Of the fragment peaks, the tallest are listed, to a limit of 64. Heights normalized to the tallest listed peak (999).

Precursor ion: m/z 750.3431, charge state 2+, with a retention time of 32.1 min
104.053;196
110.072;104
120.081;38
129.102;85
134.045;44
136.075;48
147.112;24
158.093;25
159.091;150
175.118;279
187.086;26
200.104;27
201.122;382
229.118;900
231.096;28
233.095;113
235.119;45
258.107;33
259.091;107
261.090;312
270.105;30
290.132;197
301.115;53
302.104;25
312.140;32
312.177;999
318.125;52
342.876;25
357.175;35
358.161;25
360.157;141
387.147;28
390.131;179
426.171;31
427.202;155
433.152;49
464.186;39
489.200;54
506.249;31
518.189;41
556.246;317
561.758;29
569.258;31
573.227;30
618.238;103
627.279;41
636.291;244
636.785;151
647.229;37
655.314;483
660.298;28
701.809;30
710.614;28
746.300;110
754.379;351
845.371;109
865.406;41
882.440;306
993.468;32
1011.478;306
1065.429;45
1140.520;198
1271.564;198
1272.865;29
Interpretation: VEMEEQVVEDHR - 99%
Modifications: none | Theoretical neutral mass: 1498.6722 Da | Error: -0.4 ppm | From protein: Kinesin-like protein KIF2A (KIF2A, O00139) | Position in protein: 618-629 | Residues the ladder does not order: V1-E2
Labelled peaks: 104.053 [immonium M], 110.072 [immonium H], 158.093 [y1-17], 175.118 [y1], 201.122 [a2], 229.118 [b2], 231.096 [int. EE-28], 233.095 [int. EM-28], 258.107 [int. EQ], 259.091 [int. EE], 261.090 [int. EM], 312.177 [y2], 357.175 [int. EQV], 360.157 [b3], 387.147 [int. EEQ], 390.131 [int. EME], 427.202 [y3], 489.200 [b4], 506.249 [y8^2], 518.189 [int. MEEQ], 556.246 [y4], 561.758 [y9-18^2], 618.238 [b5], 627.279 [y10-18^2], 636.291 [y10^2], 655.314 [y5], 746.300 [b6], 754.379 [y6], 845.371 [b7], 865.406 [y7-17], 882.440 [y7], 993.468 [y8-18], 1011.478 [y8], 1140.520 [y9], 1271.564 [y10]

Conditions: Sample from Homo sapiens. Sample conditions: strain: K562; treatment: none (nuclear proteome); extract: nuclear extract, FASP digest; method: label-free, SAX fractionation; fraction: SAX pH 5. Which fragmentation method? HCD.